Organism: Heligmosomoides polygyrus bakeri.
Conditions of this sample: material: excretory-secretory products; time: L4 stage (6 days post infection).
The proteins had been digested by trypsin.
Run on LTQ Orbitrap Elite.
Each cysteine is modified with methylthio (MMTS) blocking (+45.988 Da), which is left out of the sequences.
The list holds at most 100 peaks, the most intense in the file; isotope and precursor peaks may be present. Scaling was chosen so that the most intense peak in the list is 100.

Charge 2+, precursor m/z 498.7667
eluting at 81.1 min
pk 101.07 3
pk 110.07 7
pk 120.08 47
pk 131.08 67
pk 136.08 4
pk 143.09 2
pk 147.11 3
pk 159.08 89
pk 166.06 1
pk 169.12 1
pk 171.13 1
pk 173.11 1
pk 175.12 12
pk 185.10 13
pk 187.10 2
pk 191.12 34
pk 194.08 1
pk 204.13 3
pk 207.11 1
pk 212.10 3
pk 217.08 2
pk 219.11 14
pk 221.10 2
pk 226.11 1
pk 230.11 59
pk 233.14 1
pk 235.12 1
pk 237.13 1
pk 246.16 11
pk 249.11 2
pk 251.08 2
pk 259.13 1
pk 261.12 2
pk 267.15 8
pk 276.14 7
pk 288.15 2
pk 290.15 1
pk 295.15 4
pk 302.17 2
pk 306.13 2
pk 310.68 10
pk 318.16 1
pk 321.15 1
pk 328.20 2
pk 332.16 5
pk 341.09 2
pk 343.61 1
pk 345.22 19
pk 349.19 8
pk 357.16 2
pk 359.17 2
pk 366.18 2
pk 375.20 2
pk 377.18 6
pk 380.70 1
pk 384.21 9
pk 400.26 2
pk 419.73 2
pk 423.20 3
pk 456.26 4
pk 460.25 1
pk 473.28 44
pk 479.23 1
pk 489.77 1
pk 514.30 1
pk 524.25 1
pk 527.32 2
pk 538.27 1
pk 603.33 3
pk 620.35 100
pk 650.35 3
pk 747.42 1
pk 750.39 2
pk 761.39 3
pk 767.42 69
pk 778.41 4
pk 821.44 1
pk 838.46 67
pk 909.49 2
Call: SAAFFQVAR (almost certain, 99%)
Mods: none; Backbone bonds with an ion: 8 of 8; Protein match: Saposin B-type domain-containing protein (HPBE_LOCUS24235, A0A183GNG6); Protein positions: 111-119; Observed mass: 995.519 Da; Residues whose order the peaks leave open: none
Peak labels: y1 = 175.12; y2 = 246.16; y3 = 345.22; y4 = 473.28; y5 = 620.35; y5^2 = 310.68; y6 = 767.42; y6^2 = 384.21; y7 = 838.46; y7^2 = 419.73; y8 = 909.49; b2 = 159.08; b3 = 230.11; b4 = 377.18; b5 = 524.25; y3-NH3 = 328.20; y4-NH3 = 456.26; y5-NH3 = 603.33; y5-NH3^2 = 302.17; y6-NH3 = 750.39; y7-NH3 = 821.44; b3-H2O = 212.10; b4-H2O = 359.17; a2 = 131.08; a4 = 349.19; parent-H2O^2 = 489.77; internal AF-CO = 191.12; internal AF = 219.11; internal FF-CO = 267.15; internal FQ = 276.14; internal AAF = 290.15; internal FF = 295.15; internal AFF = 366.18; internal FQV = 375.20; internal FFQ = 423.20; F immonium = 120.08